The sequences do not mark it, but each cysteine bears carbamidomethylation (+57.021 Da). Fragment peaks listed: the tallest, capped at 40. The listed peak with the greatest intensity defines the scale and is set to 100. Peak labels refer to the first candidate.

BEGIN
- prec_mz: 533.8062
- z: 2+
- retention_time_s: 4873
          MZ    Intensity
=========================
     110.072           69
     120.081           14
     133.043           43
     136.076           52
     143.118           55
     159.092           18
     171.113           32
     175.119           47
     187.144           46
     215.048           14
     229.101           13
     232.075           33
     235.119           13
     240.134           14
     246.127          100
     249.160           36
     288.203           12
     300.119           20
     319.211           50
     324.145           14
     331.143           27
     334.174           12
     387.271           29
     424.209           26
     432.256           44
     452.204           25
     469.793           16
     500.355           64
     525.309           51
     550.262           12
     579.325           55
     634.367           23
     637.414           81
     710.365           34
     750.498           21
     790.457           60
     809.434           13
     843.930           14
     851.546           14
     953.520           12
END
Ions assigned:
mz,ion
120.081,Imm-F
136.076,Imm-Y
175.119,y1
249.160,a2
334.174,b3
634.367,y5
790.457,y7
953.520,y8
Leading candidate: LYGVIQAFR (confidence 99%)
Formula: C51H79N13O12
Theoretical neutral mass: 1065.5971 Da
Mass error: +0.7 ppm
Taxon: Phaffia rhodozyma

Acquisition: The analysed material came from Phaffia rhodozyma. Sample conditions: strain: CBS 6938; genotype: wild type; material: cells; time: 12 h culture; extract: K-ε-GG ubiquitin remnant peptide enrichment. Protease used: trypsin. Setup: Q Exactive HF-X, HCD.